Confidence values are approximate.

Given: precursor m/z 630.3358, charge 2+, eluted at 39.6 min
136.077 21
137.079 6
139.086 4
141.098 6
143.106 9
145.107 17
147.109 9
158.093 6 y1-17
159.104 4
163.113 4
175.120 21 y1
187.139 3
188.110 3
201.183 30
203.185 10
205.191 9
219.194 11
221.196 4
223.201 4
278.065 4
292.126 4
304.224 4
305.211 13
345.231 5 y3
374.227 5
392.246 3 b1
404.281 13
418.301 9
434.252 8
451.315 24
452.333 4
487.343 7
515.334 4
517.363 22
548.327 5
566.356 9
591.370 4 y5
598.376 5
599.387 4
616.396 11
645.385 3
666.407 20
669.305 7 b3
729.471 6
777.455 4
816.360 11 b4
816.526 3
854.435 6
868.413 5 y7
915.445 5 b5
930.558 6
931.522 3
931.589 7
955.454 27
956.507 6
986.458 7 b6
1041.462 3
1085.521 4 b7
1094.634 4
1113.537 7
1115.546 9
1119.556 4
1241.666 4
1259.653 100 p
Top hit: [iTRAQ8plex]-SC[Methylthio]QFVAVR, very likely
Mods: an iTRAQ 8-plex tag on the N-terminus and methylthio (MMTS) blocking on C2
Bonds covered: 6 of 7
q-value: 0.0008
From protein: Bifunctional glutamate/proline--tRNA ligase (EPRS1, P07814)
Residues the ladder does not order: C2-Q3

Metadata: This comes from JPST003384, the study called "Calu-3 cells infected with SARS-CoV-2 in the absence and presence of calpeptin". Source species: Homo sapiens. The sample: strain: Calu-3; material: cells. Digested with trypsin. Instrument = TripleTOF 5600.